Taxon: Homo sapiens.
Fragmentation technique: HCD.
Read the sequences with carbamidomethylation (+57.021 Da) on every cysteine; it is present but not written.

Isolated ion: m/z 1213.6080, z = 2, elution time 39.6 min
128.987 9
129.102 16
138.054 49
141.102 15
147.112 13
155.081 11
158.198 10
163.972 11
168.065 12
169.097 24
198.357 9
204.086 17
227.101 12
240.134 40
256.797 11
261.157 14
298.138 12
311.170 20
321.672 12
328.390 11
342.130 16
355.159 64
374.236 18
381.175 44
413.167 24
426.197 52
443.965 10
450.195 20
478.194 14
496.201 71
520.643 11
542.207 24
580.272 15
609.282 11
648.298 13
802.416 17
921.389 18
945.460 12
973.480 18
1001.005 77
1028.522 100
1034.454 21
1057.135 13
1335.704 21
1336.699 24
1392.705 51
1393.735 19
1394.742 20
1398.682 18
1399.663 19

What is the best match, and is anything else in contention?
APAADPGPEDIGPPIPEADELLNK
Estimated confidence: high

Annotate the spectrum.
y1 147.112, y2 261.157, y3 374.236, y7 802.416, y9 1028.522, y12 1335.704, y19(2+) 1001.005, b2 169.097, b3 240.134, b4 311.170, b5 426.197, b7 580.272, b10 921.389, b15 1398.682, y1-H2O 129.102, a2 141.102, PEA internal 298.138, PED internal 342.130, PAAD internal 355.159, PGPE internal 381.175, PEAD internal 413.167, PGPED internal 496.201, PEADE internal 542.207, PGPEDI internal 609.282, y12+i 1336.699

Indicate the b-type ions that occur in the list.
b2, b3, b4, b5, b7, b10 and b15.